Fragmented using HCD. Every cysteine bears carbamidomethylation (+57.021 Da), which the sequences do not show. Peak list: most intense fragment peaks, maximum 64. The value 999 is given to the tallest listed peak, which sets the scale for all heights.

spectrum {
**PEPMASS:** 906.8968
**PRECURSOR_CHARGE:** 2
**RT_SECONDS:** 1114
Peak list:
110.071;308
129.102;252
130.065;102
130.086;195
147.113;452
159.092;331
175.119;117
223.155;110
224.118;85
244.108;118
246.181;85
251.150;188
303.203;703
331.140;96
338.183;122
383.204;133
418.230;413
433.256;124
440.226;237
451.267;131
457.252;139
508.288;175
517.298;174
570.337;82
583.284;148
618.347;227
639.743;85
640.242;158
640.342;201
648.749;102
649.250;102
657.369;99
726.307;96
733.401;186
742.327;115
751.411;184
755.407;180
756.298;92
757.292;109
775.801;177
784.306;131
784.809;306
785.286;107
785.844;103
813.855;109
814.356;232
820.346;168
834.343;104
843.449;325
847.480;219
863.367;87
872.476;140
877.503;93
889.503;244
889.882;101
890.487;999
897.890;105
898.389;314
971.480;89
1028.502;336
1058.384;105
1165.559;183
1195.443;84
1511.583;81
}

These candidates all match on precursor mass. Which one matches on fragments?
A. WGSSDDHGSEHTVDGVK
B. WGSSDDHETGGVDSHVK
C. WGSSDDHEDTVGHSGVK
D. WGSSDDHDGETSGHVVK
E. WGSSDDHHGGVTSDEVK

Candidate A. Matched b and y ions by option: 19 for A, 10 for B, 11 for C, 10 for D and 10 for E.

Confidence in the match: confident, 99%
Peaks accounted for:
- y1, 147.113
- y2, 246.181
- y3, 303.203
- y4, 418.230
- y5, 517.298
- y6, 618.347
- y7, 755.407
- y9, 971.480
- y10, 1028.502
- y11, 1165.559
- y11 2+, 583.284
- y16 2+, 813.855
- b2, 244.108
- b3, 331.140
- b7, 785.286
- b10, 1058.384
- b11, 1195.443
- b12 2+, 648.749
- b15 2+, 784.306
- y1-H2O, 129.102
- y1-NH3, 130.086
- b12-H2O 2+, 639.743
- a7, 757.292
- precursor-H2O 2+, 897.890
- precursor-NH3 2+, 898.389
- internal-HTV, 338.183
- immonium H, 110.071
- immonium W, 159.092
- b12 2+ isotope, 649.250